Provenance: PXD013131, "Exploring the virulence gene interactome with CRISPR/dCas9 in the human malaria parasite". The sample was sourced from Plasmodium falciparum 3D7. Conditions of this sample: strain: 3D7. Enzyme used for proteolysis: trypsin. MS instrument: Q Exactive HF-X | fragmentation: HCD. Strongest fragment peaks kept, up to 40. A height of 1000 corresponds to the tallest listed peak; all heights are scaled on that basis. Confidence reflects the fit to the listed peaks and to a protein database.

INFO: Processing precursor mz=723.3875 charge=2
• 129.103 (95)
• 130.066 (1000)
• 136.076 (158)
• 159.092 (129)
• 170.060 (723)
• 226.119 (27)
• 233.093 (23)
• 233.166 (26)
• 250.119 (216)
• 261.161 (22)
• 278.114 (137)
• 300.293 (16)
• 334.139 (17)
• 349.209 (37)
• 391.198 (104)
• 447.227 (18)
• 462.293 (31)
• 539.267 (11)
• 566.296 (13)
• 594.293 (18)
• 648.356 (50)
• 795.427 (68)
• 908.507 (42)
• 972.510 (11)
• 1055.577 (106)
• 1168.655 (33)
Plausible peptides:
#1 NYIFIFGEITTK (very high)
Mods: none; Chemical formula: C70H104N14O19; Precursor mass error: +0.2 ppm; Share of listed intensity explained: 35%; Protein match: S-adenosylmethionine synthase (PF3D7_0922200, Q7K6A4); Location: 56-67; Taxon: Plasmodium falciparum; Observed mass: 1444.760 Da
Explained peaks: 349.209 is y3, 462.293 is y4, 648.356 is y6, 795.427 is y7, 908.507 is y8, 1055.577 is y9, 1168.655 is y10, 278.114 is b2, 391.198 is b3, 129.103 is y1-H2O, 250.119 is a2, 334.139 is internal FGE, 447.227 is internal IFGE, 136.076 is imm Y